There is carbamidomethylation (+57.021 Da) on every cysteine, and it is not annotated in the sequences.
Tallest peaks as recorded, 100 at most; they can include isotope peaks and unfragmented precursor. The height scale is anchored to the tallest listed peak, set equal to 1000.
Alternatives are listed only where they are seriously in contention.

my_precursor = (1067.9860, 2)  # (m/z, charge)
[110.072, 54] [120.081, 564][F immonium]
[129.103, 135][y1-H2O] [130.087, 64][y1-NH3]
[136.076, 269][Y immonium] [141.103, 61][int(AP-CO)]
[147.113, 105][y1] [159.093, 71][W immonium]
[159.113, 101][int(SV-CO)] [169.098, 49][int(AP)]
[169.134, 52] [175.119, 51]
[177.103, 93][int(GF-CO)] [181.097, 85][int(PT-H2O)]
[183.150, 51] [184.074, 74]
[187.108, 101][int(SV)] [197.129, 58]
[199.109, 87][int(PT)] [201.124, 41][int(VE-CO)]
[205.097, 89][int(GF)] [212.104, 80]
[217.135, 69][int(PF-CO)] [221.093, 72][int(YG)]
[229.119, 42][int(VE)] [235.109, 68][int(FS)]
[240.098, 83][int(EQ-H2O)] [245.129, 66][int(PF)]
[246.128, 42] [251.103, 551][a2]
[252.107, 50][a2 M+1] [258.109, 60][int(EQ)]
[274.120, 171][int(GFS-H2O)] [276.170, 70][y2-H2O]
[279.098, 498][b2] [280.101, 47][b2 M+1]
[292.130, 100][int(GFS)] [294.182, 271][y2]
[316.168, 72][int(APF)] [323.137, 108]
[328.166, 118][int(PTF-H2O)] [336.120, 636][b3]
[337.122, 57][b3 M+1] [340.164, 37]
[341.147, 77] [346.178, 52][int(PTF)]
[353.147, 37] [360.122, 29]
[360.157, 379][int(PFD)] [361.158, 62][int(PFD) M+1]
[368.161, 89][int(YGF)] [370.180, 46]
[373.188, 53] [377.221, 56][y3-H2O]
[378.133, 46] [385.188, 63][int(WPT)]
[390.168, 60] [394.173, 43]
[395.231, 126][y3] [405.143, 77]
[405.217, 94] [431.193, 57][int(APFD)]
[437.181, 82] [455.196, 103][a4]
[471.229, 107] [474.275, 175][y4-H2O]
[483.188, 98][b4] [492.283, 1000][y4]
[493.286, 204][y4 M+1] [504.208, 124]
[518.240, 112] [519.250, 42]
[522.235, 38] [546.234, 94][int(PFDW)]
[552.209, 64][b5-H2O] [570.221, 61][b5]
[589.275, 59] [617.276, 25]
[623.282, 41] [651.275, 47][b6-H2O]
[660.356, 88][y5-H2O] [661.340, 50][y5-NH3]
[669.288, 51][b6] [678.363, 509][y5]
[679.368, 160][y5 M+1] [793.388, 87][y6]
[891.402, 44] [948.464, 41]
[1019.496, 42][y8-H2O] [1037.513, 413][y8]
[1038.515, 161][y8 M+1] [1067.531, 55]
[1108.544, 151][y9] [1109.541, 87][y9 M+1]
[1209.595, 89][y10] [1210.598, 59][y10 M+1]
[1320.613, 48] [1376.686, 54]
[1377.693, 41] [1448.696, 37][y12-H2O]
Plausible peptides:
  DYGFSVEQTAPFDWPTFK 99%
Chemical formula: C102H135N21O30 | Theoretical neutral mass: 2133.9684 Da | Share of listed intensity explained: 82% | Cleavages seen: 14 of 17 | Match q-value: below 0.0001 | Residues whose order the peaks leave open: D1-Y2, E7-Q8, P11-F12

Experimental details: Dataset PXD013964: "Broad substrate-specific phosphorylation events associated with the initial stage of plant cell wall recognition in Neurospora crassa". Organism(s): Neurospora crassa. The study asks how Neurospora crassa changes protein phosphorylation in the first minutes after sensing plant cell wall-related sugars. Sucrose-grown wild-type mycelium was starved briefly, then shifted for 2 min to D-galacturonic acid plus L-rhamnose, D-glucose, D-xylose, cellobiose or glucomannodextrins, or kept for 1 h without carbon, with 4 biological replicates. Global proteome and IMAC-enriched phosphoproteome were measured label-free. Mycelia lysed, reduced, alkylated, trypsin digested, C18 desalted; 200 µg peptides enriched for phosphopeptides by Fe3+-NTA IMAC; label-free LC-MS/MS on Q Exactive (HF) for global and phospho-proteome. Sample conditions: strain: FGSC 2489; genotype: wild type; medium: Vogel's salts, pre-grown on 2% sucrose; treatment: D-xylose; dose: 2 mM; time: 2 minute. For digestion, trypsin was used.